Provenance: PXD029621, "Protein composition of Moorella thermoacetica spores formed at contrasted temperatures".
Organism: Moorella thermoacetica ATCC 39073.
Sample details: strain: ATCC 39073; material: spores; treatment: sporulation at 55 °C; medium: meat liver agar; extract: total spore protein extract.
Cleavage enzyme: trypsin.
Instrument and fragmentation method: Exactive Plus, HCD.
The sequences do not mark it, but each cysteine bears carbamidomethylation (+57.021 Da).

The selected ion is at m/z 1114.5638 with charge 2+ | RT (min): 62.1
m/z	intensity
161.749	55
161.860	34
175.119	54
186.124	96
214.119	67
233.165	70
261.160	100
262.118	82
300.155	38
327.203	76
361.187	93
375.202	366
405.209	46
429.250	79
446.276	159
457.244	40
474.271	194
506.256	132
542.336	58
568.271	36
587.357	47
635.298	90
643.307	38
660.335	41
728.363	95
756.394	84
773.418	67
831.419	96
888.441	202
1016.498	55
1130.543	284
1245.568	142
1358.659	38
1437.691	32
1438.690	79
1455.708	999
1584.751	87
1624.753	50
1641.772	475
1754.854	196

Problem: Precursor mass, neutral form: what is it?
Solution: The neutral mass is 2227.113 Da, from (m/z − 1.00728) × 2.

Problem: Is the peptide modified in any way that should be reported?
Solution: Negative.

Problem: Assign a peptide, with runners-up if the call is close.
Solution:
* LFNVLGEPIDNQGPVETTER	99%

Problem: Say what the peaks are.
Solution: 175.12: y1 | 186.12: int. NV-CO | 214.12: int. NV | 233.17: a2 | 261.16: b2 | 262.12: int. FN | 300.16: int. LGE | 327.20: int. NVL | 361.19: int. FNV | 375.20: b3 | 405.21: y3 | 446.28: a4 | 457.24: b4-NH3 | 474.27: b4 | 506.26: y4 | 568.27: int. PIDNQ | 587.36: b5 | 635.30: y5 | 728.36: y13^2 | 756.39: b7-NH3 | 773.42: b7 | 831.42: y7 | 888.44: y8 | 1016.50: y9 | 1130.54: y10 | 1245.57: y11 | 1358.66: y12 | 1437.69: y13-H2O | 1438.69: y13-NH3 | 1455.71: y13 | 1584.75: y14 | 1624.75: y15-NH3 | 1641.77: y15 | 1754.85: y16

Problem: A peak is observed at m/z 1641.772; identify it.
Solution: The m/z 1641.772 peak is y15, meaning the last 15 residues (GEPIDNQGPVETTER), charge 1+.

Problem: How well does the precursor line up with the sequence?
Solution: Calc. m/z 1114.5633, error +0.4 ppm.

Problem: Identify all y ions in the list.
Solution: y1, y3, y4, y5, y7, y8, y9, y10, y11, y12, y13, y14, y15 and y16.